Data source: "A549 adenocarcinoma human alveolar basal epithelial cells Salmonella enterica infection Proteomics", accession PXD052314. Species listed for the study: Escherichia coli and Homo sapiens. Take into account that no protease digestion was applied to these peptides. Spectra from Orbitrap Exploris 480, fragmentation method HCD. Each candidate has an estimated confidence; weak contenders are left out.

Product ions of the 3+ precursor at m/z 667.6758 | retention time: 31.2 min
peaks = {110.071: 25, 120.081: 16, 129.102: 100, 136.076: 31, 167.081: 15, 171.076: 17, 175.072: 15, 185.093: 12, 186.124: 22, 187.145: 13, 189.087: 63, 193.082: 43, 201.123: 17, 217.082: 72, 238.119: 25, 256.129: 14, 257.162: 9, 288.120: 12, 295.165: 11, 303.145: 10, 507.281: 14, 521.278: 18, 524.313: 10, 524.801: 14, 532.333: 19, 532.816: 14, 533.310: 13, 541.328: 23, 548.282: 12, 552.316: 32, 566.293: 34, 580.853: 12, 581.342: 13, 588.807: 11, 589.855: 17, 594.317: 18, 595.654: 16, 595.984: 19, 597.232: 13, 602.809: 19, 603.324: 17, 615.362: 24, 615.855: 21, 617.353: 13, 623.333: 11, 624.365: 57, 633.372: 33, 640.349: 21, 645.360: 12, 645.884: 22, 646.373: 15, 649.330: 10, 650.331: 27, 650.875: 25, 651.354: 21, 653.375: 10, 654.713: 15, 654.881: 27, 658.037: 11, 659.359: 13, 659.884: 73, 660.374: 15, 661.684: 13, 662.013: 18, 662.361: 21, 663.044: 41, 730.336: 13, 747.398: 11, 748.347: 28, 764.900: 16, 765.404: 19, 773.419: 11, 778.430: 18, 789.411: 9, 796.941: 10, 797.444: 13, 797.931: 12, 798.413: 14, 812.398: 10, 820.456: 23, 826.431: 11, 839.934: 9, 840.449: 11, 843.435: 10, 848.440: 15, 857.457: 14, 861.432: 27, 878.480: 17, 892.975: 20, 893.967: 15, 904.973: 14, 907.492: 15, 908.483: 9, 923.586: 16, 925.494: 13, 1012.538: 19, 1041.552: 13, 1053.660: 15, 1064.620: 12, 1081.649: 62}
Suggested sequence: SEAGKSTSIQSFKDKTISS
Certainty: 0.99
Modified residues: none
Molecular formula: C84H141N23O33
Calculated monoisotopic mass: 2000.0062 Da
Matched intensity: 26%
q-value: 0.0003
Source protein: Plastin-3 (PLS3, P13797)
Location: 533-551
Organism: Homo sapiens
Residues the ladder does not order: S1-E2, G4-K5, S6-S8, D14-T16
Annotation: {"y2": 193.082, "y6": 650.331, "y7": 778.430, "y8": 925.494, "y9": 1012.538, "y14 2+": 764.900, "y16 2+": 857.457, "y17 2+": 892.975, "y17 3+": 595.654, "b2": 217.082, "b3": 288.120, "b8": 748.347, "b9": 861.432, "b16 2+": 848.440, "b17 2+": 904.973, "y2-H2O": 175.072, "y8-H2O": 907.492, "y8-NH3": 908.483, "b8-H2O": 730.336, "a2": 189.087, "int AGK": 257.162, "imm. F": 120.081, "y17 3+ 13C": 595.984, "y14 2+ 13C": 765.404}